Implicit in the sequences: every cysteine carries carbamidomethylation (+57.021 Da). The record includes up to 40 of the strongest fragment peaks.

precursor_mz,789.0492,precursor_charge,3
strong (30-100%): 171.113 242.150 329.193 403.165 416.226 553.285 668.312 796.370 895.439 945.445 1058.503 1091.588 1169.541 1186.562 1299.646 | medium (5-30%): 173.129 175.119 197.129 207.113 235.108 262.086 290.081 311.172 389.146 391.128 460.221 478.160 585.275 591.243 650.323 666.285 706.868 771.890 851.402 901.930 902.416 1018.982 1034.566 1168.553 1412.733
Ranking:
1) GLASFSTCELIQYVQDHSPGR, high, 99%
Chemical formula: C102H157N29O34S
Calculated mass: 2364.1168 Da
Error: +3.8 ppm
Precursor neutral mass: 2364.126 Da
Order not shown by the fragments: G1-L2, S4-F5, C8-E9, P19-G20
Marked peaks: b2 at 171.113, y1 at 175.119, internal SF-CO at 207.113, internal SF at 235.108, b3 at 242.150, internal TC at 262.086, internal CE at 290.081, b4-H2O at 311.172, y3 at 329.193, internal TCE at 391.128, internal CEL at 403.165, y4 at 416.226, internal STCE at 478.160, y5 at 553.285, y10-NH3^2 at 585.275, y11^2 at 650.323, y6 at 668.312, y12^2 at 706.868, y7 at 796.370, y14^2 at 851.402, y8 at 895.439, y15^2 at 901.930, y16^2 at 945.445, b18^2 at 1018.982, y9 at 1058.503, y10-H2O at 1168.553, y10-NH3 at 1169.541, y10 at 1186.562, y11 at 1299.646, y12 at 1412.733

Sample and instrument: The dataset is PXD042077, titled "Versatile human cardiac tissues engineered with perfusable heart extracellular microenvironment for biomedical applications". Sample: Sus scrofa domesticus. Sample conditions: material: decellularized heart extracellular matrix hydrogel. Cleaved with trypsin. Peptides were fragmented with HCD and the spectra were recorded on Q Exactive HF.